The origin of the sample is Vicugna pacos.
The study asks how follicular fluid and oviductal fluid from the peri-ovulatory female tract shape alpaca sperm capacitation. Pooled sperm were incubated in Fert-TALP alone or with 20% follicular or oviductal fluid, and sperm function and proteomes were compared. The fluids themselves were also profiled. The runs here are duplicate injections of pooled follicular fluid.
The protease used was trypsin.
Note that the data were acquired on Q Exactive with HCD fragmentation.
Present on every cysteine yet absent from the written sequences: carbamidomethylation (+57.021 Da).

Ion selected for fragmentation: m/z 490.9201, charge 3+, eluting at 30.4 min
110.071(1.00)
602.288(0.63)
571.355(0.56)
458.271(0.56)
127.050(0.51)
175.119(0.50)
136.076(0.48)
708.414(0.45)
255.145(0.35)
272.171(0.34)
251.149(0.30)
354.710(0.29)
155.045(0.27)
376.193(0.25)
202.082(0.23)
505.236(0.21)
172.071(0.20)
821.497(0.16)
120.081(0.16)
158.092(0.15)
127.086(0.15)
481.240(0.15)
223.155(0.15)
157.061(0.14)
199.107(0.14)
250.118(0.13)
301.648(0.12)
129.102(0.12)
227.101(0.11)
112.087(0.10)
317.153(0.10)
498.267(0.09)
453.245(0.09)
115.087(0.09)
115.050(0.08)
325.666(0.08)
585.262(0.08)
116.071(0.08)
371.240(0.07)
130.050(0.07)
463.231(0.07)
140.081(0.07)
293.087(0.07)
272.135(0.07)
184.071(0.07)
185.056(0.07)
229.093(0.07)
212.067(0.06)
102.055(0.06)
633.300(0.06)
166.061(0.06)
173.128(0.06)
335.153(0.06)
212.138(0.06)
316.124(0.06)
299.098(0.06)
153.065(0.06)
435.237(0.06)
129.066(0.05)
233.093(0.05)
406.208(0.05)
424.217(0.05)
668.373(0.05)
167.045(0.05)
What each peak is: immonium H 110.071, y5 571.355, y4 458.271, y1 175.119, immonium Y 136.076, y6 708.414, y2-NH3 255.145, y2 272.171, int LH 251.149, y6^2 354.710, b2-NH3 155.045, int NS 202.082, int NNYL 505.236, b2 172.071, y7 821.497, y1-NH3 158.092, int LH-CO 223.155, immonium R-NH3 112.087, y3 371.240, int NS-H2O 184.071, int NN 229.093, int NSN 316.124
Proposed peptides: {"GNSNNYLHLSVPR": 0.99}
Modified residues: none
Formula: C63H99N21O20
Monoisotopic mass: 1469.7375 Da
Mass error: +0.6 ppm
Cleavages seen: 8 of 12
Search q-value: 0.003
Precursor neutral mass: 1469.738 Da
Peptide ends: one end was not made by the enzyme